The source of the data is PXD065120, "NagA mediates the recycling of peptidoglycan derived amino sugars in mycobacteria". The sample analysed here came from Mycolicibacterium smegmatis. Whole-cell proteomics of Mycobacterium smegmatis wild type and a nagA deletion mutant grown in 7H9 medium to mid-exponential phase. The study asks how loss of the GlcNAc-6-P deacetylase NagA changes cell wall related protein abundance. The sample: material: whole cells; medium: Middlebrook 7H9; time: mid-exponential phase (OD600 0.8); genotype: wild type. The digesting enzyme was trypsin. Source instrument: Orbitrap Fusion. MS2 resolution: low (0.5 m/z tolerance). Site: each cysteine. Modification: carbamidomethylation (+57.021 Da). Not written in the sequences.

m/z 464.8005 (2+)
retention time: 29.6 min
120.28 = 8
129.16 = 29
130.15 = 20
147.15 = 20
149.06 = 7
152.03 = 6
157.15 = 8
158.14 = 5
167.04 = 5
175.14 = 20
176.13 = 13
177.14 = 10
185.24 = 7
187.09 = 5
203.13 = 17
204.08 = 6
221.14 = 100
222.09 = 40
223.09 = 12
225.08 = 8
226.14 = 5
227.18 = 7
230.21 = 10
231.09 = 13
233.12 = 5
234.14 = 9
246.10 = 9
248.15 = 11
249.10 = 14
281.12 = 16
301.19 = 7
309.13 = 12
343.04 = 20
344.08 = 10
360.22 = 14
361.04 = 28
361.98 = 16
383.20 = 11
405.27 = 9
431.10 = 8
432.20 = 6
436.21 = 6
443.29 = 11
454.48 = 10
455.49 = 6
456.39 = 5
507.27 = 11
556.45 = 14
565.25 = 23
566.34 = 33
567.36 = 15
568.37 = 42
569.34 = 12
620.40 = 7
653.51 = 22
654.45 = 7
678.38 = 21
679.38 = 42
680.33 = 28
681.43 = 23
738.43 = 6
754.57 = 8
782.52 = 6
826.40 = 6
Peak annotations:
  147.15 y1+ +K
  248.15 y2+ +T
  361.04 y3+ +L
  383.20 b3+ +RLL
  454.48 b4+ +A
  568.37 b5+ +N
  782.52 b7+ +LT
  230.21 y2-H2O+
  231.09 y2-NH3+
  436.21 b4-H2O+
  129.16 a1+ or y1-H2O+
  569.34 b5+ 13C
Peptide candidates:
1) RLLANLTK - 0.99
Modifications: none
Calculated monoisotopic mass: 927.5866 Da
Explained intensity: 21%
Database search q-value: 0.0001
From protein: DNA ligase A (ligA, A0QUW7)
Protein positions: 520-527
Order not fixed by the main ion series: R1-L3